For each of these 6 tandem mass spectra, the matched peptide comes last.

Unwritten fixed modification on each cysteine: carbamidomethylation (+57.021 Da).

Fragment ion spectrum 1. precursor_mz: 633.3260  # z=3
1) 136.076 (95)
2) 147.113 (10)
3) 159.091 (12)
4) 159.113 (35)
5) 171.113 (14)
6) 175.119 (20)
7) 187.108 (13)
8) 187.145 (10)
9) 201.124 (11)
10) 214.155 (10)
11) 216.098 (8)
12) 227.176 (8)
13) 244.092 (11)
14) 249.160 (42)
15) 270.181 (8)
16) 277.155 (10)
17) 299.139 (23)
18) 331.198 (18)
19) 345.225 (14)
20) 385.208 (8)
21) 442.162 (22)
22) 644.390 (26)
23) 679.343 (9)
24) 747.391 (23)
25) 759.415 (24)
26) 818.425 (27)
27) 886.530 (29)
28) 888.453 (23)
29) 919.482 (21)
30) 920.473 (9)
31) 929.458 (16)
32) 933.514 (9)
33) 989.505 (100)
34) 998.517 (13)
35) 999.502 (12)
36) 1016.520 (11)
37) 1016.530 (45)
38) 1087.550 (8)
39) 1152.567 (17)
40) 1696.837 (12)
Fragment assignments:
136.08 immonium Y
147.11 y1
270.18 int(VLG)
299.14 a2
385.21 int(DVLG)
442.16 b3
747.39 y6
818.43 y7
919.48 y8
998.52 y9-H2O
999.50 y9-NH3
1016.53 y9
Peptide: YYDVLGVAPTATEQELK via the M+1 peak
Conf.: 90%
Competing matches: -
Modified residues: none
Molecular formula: C86H133N19O29
Bonds covered: 6 of 16
Protein: Mitochondrial protein import protein MAS5 (BJF96_g2164, A0A2J8DVJ7)
Organism: Verticillium dahliae

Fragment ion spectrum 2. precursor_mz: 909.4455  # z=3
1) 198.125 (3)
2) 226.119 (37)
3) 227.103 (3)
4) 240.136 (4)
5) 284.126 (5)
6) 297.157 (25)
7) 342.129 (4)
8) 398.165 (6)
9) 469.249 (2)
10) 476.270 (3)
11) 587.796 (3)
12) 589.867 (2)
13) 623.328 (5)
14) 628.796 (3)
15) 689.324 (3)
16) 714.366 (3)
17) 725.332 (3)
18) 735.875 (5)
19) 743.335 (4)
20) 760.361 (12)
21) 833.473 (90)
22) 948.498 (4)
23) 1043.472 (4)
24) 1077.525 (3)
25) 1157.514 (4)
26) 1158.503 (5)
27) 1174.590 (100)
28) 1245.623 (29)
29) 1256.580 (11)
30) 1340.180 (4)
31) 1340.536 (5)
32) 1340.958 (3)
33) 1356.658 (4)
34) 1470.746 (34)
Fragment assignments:
198.13 int(PQ-CO)
226.12 int(PQ)
227.10 int(PE)
240.14 b3
284.13 int(PAD)
297.16 int(PQA)
342.13 int(PED)
398.17 int(PADN)
476.27 y4
587.80 y10(2+)
623.33 y5
735.88 y13(2+)
743.34 b8-NH3
760.36 b8
833.47 y7
948.50 y8
1043.47 b11
1077.53 y9
1157.51 b12
1174.59 y10
1245.62 y11
1256.58 b13
1356.66 y12-NH3
1470.75 y13
Peptide: APAASTNFPADNVPQAPEDPLFGLMR
Conf.: 90%
Competing matches: -
Modified residues: none
Molecular formula: C121H184N32O38S
Mass error: -0.9 ppm
Bonds covered: 12 of 25
Specificity: one end was not made by the enzyme

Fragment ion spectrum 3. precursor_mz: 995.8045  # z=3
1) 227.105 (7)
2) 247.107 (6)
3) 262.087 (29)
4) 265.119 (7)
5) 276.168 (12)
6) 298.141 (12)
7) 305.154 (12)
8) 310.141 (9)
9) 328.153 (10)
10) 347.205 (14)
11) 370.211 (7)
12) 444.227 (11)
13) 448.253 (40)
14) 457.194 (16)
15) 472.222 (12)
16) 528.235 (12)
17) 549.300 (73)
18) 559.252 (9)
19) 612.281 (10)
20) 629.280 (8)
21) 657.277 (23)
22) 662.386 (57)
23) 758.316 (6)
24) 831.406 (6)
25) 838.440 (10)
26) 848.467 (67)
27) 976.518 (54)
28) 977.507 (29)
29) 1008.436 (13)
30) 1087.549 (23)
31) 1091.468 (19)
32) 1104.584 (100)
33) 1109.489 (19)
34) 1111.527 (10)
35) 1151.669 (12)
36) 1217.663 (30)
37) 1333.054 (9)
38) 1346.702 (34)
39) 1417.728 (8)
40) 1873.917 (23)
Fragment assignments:
247.11 int(TY-H2O)
262.09 b2
265.12 int(TY)
276.17 y2
310.14 int(PTE-H2O)
328.15 int(PTE)
347.21 y3
370.21 int(IQQ)
444.23 a4
448.25 y4
457.19 int(PTEE)
472.22 b4
549.30 y5
559.25 b5
612.28 b6-H2O
657.28 int(PTEEAE)
662.39 y6
848.47 y7
976.52 y8
1008.44 b9
1087.55 y9-NH3
1091.47 b10-H2O
1104.58 y9
1109.49 b10
1111.53 y19-NH3(2+)
1217.66 y10
1346.70 y11
1417.73 y12
1873.92 y16
Peptide: M(+15.99)NPISANTYTPTEEAEIQQWLTTATR via the M+3 peak
Conf.: 85%
Competing matches: -
Modified residues: oxidation on M1
Molecular formula: C128H200N34O46S
Bonds covered: 16 of 25

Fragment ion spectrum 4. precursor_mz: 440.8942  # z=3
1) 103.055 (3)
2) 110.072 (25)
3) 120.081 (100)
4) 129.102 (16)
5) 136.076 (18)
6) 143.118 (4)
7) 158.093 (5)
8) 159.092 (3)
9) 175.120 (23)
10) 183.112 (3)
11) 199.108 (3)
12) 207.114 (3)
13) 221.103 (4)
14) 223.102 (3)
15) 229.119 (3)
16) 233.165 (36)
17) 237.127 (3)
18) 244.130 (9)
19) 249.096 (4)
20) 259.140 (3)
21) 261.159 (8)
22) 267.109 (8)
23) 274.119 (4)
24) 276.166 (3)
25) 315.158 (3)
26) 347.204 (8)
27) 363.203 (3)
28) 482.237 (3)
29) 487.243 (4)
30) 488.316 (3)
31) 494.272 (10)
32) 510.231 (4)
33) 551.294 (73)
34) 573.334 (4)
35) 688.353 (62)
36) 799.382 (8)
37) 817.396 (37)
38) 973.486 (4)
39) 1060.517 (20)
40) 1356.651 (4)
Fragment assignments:
110.07 immonium H
120.08 immonium F
158.09 y1-NH3
175.12 y1
229.12 int(VE)
233.17 a2
244.13 int(SGV)
249.10 int(EH-H2O)
259.14 y2-NH3
261.16 b2
267.11 int(EH)
276.17 y2
347.20 y3
487.24 y9(2+)
494.27 y4
551.29 y5
688.35 y6
799.38 y7-H2O
817.40 y7
973.49 y9
1060.52 y10
Peptide: LFSGVEHGFATR
Conf.: 99%
Competing matches: -
Modified residues: none
Molecular formula: C60H89N17O17
Mass error: -1.1 ppm
Bonds covered: 9 of 11
Specificity: one end was not made by the enzyme

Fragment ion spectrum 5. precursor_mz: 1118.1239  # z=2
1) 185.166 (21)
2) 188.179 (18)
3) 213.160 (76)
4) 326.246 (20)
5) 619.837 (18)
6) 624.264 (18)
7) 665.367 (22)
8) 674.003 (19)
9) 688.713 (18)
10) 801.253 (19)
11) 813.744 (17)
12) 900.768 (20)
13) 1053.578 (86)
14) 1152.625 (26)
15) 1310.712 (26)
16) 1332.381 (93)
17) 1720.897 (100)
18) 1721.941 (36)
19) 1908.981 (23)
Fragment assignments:
185.17 a2
213.16 b2
326.25 b3
665.37 y6
1053.58 y10
1152.63 y11
1310.71 y13
1720.90 y17
1908.98 y19
Peptide: VLISTPLAESAVAGFLTQFAAK via the M+1 peak
Conf.: 90%
Competing matches: -
Modified residues: none
Molecular formula: C104H168N24O30
Bonds covered: 7 of 21

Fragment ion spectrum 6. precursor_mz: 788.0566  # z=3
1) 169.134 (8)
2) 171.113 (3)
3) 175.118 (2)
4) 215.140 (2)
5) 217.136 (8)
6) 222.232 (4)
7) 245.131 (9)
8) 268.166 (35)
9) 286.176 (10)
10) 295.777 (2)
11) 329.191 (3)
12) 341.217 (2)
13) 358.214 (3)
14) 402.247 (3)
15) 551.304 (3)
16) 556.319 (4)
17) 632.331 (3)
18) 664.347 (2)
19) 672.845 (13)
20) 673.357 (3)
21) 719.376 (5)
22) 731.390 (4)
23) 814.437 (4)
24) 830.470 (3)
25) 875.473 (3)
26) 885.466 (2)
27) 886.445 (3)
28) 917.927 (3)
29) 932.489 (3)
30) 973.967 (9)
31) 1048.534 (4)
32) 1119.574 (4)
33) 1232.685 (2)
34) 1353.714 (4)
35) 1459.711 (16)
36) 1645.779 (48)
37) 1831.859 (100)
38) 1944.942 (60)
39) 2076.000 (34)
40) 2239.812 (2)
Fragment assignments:
175.12 y1
215.14 int(TL)
217.14 int(LM-CO)
245.13 int(LM)
268.17 b3-H2O
286.18 b3
358.21 int(LML)
402.25 y3
551.30 y9(2+)
632.33 y5
672.85 y11(2+)
830.47 y7
1459.71 y12
1645.78 y14
1831.86 y15
1944.94 y16
2076.00 y17
Peptide: ATLMLWADDNERDVVTEINR via the M+1 peak
Conf.: 99%
Competing matches: -
Modified residues: none
Molecular formula: C100H161N29O35S
Bonds covered: 11 of 19

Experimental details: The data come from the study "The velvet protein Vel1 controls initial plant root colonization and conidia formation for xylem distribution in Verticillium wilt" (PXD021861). Biological source: Verticillium dahliae JR2. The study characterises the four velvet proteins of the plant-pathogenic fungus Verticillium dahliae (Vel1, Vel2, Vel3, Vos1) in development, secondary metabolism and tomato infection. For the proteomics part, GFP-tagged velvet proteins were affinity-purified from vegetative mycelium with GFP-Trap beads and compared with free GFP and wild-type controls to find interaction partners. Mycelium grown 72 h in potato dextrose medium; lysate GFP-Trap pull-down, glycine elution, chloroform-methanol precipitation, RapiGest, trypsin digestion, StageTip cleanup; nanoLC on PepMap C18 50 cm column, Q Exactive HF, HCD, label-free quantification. Protein digestion was performed with trypsin. The experiment used Q Exactive HF as its mass spectrometer. Where isotope peaks gave a fragment's charge, it was converted to its singly charged m/z.